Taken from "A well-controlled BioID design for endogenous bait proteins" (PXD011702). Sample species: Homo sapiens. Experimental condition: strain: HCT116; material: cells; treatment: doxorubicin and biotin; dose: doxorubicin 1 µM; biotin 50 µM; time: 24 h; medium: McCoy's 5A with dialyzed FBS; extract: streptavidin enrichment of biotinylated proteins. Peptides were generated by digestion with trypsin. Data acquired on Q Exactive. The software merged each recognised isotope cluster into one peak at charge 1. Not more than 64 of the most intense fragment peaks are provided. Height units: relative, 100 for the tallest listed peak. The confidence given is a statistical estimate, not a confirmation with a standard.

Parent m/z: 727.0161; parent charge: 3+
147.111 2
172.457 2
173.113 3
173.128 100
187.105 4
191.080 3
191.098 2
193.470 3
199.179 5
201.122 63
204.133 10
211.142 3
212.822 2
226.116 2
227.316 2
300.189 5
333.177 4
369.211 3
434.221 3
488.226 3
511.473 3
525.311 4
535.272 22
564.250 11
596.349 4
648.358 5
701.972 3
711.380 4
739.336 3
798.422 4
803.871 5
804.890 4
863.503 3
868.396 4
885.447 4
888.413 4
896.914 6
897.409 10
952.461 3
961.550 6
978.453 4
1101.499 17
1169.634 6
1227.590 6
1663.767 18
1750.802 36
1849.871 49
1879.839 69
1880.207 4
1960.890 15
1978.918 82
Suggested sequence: TVVSGSC(+305.07)AAHSLLITTEGK (0.85); or something unlisted (0.15)
Molecular formula: C89H151N25O34S2; Precursor mass error: -1.5 ppm; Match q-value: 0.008; Source protein: Protein RCC2 (RCC2, Q9P258); Neutral mass: 2178.026 Da; Stretches of unproven order: T1-V2, S6-A8, A9-H10, S11-L13
Identified fragments: 173.128 a2+ | 1978.918 y17+ | 1879.839 y16+ | 201.122 b2+ | 535.272 y5+ | 1960.890 y17-H2O+ | 897.409 y15++ M+1 | 204.133 y2+ | 1169.634 y11+ | 896.914 y15++ | 961.550 y9+ | 300.189 b3+ | 648.358 y6+ | 868.396 y14++ | 333.177 y3+ | 187.105 y2-NH3+ | 434.221 y4+ | 369.211 b4-H2O+ | 147.111 y1+